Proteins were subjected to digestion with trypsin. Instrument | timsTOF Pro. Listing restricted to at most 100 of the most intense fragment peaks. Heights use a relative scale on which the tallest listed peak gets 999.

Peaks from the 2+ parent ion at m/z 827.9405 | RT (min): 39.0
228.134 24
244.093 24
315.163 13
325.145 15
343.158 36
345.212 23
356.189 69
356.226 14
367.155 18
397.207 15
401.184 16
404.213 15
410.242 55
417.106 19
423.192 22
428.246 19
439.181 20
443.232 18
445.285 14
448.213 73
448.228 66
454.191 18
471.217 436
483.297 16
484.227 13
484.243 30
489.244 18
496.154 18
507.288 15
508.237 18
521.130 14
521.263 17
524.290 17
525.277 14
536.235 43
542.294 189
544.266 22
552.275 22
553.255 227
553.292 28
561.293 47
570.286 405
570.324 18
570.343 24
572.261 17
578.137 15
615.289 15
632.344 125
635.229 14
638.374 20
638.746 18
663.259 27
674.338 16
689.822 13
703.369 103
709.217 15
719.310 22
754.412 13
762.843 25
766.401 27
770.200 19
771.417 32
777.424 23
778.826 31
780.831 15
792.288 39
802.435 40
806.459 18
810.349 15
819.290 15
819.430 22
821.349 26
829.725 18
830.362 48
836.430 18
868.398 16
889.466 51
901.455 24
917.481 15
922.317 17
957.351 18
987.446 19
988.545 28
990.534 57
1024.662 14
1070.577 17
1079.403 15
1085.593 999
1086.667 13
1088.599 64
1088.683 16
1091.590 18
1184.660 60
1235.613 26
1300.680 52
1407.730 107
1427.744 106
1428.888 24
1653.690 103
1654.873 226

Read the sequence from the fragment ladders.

Neutral precursor mass: 1653.866 Da, from m/z 827.9405 at charge 2+.

y series, read from the C-terminus, beginning at water plus a proton (19.018):
y ion 448.213: +429.195 = a stretch that the mass alone does not identify
y ion 561.293: +113.080 = L/I
y ion 632.344: +71.051 = A
y ion 703.369: +71.025 = A
y ion 802.435: +99.066 = V
y ion 889.466: +87.031 = S
y ion 988.545: +99.079 = V
y ion 1085.593: +97.048 = P
y ion 1184.660: +99.067 = V
y ion 1427.744: +243.084 = maybe D + Q, or E + N, or G + W; order not shown
From the last y ion to the intact peptide (MH+): 227.13 = maybe A + R, or L/I + N, or Q + V; order not shown

b series from the N-terminal end, starting value H+ (1.007):
b2 228.134: +227.127 = maybe A + R, or L/I + N, or Q + V; order not shown
b3 356.189: +128.055 = Q
b4 471.217: +115.028 = D
b5 570.286: +99.069 = V
b7 766.401: +196.115 = maybe P + V; order not shown

Partial sequence: {227.127}QDVPVSVAAL{429.195}. L is written for L/I.

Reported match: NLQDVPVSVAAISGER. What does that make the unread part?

NL accounts for the 227.127 gap (calc. 227.127).
SGER accounts for the 429.195 gap (calc. 429.197).
Total: 1653.869 Da calculated, 1653.866 Da from the precursor.

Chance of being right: 0.99
Fragment assignments:
b2	228.13
internal-QD	244.09
internal-QDV	343.16
b3	356.19
y4	448.21
b4-NH3	454.19
b4	471.22
a5	542.29
y5-NH3	544.27
b5-H2O	552.28
b5-NH3	553.26
y5	561.29
b5	570.29
y6	632.34
y7	703.37
b7	766.40
y8	802.44
precursor-NH3²⁺	819.43
b8-NH3	836.43
y9	889.47
y10	988.55
y11	1085.59
y12	1184.66
y14	1427.74
precursor	1654.87